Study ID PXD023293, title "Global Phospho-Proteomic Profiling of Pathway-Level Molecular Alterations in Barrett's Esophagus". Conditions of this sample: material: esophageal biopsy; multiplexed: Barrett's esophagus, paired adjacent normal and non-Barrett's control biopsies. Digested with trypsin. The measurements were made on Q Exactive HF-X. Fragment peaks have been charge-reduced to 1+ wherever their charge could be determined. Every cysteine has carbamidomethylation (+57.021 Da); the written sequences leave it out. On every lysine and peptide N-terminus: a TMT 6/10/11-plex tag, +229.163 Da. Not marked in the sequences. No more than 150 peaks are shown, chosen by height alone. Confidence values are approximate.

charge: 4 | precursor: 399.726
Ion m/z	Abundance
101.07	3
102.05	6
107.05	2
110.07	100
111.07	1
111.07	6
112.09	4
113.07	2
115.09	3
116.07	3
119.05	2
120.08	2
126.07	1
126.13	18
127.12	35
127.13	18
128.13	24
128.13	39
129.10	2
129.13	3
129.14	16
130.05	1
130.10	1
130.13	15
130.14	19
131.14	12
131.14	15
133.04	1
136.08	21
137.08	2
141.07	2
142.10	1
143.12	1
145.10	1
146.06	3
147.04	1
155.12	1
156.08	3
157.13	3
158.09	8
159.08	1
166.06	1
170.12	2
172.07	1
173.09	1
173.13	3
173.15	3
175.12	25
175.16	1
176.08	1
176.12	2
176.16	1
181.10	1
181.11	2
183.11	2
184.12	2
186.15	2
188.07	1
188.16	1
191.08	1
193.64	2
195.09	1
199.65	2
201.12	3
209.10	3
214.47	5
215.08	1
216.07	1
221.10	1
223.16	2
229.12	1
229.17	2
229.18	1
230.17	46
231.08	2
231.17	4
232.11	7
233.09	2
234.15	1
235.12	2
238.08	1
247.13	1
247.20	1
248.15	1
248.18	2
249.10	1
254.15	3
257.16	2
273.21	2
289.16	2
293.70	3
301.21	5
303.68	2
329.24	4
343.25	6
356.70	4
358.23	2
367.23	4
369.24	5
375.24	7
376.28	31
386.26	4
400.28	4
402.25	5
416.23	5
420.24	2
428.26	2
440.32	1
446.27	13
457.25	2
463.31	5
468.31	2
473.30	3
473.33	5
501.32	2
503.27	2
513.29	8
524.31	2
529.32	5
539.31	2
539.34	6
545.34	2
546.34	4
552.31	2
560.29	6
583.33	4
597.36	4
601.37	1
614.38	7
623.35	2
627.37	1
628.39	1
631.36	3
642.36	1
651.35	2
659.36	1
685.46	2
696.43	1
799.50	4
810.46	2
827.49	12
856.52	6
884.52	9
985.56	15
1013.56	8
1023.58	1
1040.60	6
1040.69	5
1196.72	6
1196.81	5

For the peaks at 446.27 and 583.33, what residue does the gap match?
The two peaks differ by 137.06; this matches histidine (H), residue mass 137.06.

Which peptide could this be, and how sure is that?
RVEVNGEHATVR
How sure: confident
Close rivals: none

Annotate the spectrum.
102.05 → imm(E)
110.07 → imm(H)
111.07 → imm(H) 13C
112.09 → imm(R-NH3)
126.13 → tag reporter
127.12 → tag reporter
127.13 → tag reporter
128.13 → tag reporter
128.13 → tag reporter
129.13 → tag reporter
129.14 → tag reporter
130.13 → tag reporter
130.14 → tag reporter
131.14 → tag reporter
131.14 → tag reporter
158.09 → y1-NH3
175.12 → y1
176.12 → y1 13C
193.64 → b1²⁺
230.17 → tag ion
231.17 → tag ion 13C
257.16 → y2-NH3
375.24 → y3
428.26 → y4-H2O
446.27 → y4
468.31 → b2-NH3
583.33 → y5
597.36 → b3-NH3
614.38 → b3
696.43 → b4-NH3
799.50 → a5
810.46 → b5-NH3
827.49 → b5
856.52 → a6
884.52 → b6
985.56 → a7
1013.56 → b7

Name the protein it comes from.
Tubulin-specific chaperone E (TBCE, Q15813), residues 13 to 24.